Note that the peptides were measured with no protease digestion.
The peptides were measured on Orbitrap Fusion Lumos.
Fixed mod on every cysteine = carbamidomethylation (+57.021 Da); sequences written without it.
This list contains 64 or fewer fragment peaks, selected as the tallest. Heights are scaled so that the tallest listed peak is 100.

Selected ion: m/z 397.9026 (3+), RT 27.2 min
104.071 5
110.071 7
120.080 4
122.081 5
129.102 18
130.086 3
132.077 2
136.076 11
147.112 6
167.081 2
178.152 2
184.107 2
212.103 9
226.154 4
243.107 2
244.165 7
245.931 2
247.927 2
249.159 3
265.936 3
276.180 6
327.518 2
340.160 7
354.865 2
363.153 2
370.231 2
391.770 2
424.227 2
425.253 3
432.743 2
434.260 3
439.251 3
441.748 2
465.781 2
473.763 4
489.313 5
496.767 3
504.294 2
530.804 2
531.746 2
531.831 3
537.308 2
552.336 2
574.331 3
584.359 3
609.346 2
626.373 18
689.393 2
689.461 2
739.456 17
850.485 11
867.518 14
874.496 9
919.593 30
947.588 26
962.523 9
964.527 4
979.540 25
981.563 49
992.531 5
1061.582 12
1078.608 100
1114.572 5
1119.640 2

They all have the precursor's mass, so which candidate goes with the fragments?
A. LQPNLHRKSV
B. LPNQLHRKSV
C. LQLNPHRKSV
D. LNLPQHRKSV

B
Matched b and y ions stand at 5 for A, 8 for B, 3 for C and 3 for D.

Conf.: secure, 99%
Fragment ions: immonium H (110.071), internal PN-CO (184.107), internal PN (212.103), internal NQ (243.107), internal PNQ (340.160), y6 2+ (370.231), y7-H2O 2+ (425.253), y7 2+ (434.260), y4 (489.313), y9-H2O 2+ (530.804), y5-NH3 (609.346), y5 (626.373), y6 (739.456), y7-NH3 (850.485), y7 (867.518), y8-NH3 (964.527), y8 (981.563), y9-NH3 (1061.582), y9 (1078.608)